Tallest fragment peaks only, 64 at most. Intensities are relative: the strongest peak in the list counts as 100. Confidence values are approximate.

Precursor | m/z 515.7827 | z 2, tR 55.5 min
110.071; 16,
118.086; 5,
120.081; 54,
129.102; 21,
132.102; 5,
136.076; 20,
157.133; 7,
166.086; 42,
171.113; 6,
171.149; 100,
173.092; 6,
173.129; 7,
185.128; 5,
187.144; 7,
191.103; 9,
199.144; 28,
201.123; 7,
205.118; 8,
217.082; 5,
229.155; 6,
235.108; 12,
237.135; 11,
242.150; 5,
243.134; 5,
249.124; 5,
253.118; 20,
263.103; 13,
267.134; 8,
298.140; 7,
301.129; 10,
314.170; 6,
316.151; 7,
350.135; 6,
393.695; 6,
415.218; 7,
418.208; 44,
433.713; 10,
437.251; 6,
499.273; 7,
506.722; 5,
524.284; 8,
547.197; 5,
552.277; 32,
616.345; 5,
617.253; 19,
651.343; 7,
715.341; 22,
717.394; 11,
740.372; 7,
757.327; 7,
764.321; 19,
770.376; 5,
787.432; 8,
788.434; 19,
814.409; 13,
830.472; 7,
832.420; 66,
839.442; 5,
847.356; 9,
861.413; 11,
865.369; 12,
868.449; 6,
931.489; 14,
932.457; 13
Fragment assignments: 110.071 immonium H; 118.086 y1; 136.076 immonium Y; 171.149 a2; 199.144 b2; 298.140 int VDT-H2O; 314.170 b3; 316.151 int VDT; 415.218 b4; 418.208 y3; 437.251 int TVVH; 616.345 y5; 717.394 y6; 814.409 y7-H2O; 832.420 y7; 931.489 y8
Likeliest peptide: VVDTVVHYV
Confidence: very strong
Modified residues: none | Formula: C48H75N11O14 | Calculated mass: 1029.5495 Da | Error: +1.3 ppm | Bond coverage: 6 of 8 | Protein: Perilipin-1 (PLIN1, O60240) | Precursor neutral mass: 1029.551 Da | Order not shown by the fragments: H7-Y8

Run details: Organism(s): Homo sapiens. Sample details: extract: HLA-I bound peptides (immunoprecipitation). The peptides were not produced by a protease digestion step. Acquisition details: instrument Orbitrap Fusion Lumos, fragmentation HCD.